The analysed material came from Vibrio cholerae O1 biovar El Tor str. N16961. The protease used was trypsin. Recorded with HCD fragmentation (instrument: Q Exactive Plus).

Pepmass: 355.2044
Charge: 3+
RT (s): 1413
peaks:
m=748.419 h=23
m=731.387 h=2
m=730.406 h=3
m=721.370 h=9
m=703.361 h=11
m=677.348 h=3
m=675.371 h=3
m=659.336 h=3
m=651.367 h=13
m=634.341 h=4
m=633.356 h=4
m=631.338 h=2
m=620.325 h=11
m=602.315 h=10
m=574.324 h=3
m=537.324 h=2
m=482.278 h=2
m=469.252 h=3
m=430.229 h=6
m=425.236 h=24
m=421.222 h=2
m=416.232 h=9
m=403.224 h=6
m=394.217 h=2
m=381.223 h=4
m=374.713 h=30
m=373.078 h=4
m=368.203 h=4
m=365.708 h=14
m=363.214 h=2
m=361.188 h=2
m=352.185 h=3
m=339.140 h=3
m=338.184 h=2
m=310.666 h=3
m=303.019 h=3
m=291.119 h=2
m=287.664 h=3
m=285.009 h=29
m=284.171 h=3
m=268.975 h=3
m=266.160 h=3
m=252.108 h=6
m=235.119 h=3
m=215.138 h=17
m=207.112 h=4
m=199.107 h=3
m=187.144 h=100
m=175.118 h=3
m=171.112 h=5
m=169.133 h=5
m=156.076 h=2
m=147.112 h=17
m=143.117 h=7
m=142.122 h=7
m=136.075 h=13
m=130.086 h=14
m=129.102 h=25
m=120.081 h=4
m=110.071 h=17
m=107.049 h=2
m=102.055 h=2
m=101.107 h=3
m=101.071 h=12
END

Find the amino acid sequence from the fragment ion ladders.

Charge 3+ and m/z 355.2044 put the neutral mass of the precursor at 1062.591 Da.

With water plus a proton (19.018) as the starting point, the y ladder from the C-terminus reads:
y1 147.112: +128.094 = K
y2 284.171: +137.059 = H
y3 381.223: +97.052 = P
y4 537.324: +156.101 = R
y5 651.367: +114.043 = N
y6 748.419: +97.052 = P
Between the last y ion and the whole peptide (MH+): 315.18 = an open gap

Reading, N- to C-terminus: [gap 315.18]PNRPHK (unresolved stretches are given as masses).

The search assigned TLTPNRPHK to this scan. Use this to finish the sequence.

- TLT: calculated 315.179, observed 315.18
Whole peptide: calculated 1062.593 Da, measured 1062.591.

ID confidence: very high, 99%
Assignments: y1 (147.112); y2 (284.171); y3 (381.223); y4 (537.324); y5 (651.367); y6 (748.419); y6++ (374.713); y7++ (425.236); b2 (215.138); y1-H2O (129.102); y1-NH3 (130.086); y2-H2O (266.160); y3-H2O (363.214); y5-NH3 (634.341); y6-NH3 (731.387); y7-H2O++ (416.232); a2 (187.144); internal-TP-CO (171.112); internal-TP (199.107); internal-PH (235.119); internal-PNR (368.203); internal-TPNR (469.252); internal-PNRPH (602.315); K immonium (101.107); H immonium (110.071)